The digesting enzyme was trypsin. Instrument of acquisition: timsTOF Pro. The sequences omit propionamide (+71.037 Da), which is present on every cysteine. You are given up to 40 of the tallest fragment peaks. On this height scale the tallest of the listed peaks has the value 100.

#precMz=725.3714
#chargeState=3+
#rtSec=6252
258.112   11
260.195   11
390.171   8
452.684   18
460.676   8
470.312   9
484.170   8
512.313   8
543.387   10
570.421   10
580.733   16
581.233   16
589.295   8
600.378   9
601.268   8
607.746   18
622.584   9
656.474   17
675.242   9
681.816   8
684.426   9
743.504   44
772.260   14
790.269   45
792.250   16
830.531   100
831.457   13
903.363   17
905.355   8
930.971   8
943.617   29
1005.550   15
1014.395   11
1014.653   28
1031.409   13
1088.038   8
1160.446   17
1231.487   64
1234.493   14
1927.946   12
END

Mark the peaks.
- 260.195: y2 +LK
- 543.387: y5 +LGI
- 656.474: y6 +I
- 743.504: y7 +S
- 830.531: y8 +S
- 943.617: y9 +L
- 1014.653: y10 +A
- 675.242: b6
- 790.269: b7 +D
- 903.363: b8 +L
- 1031.409: b9 +Q
- 1160.446: b10 +E
- 1231.487: b11 +A
- 772.260: b7-H2O
- 1014.395: b9-NH3

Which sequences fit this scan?
NCEGAEDLQEALSSILGILK
Assignment confidence: 99%

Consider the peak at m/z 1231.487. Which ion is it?
m/z 1231.487: b11, the first 11 residues (NCEGAEDLQEA), charge 1+.

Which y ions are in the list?
y2, y5, y6, y7, y8, y9 and y10.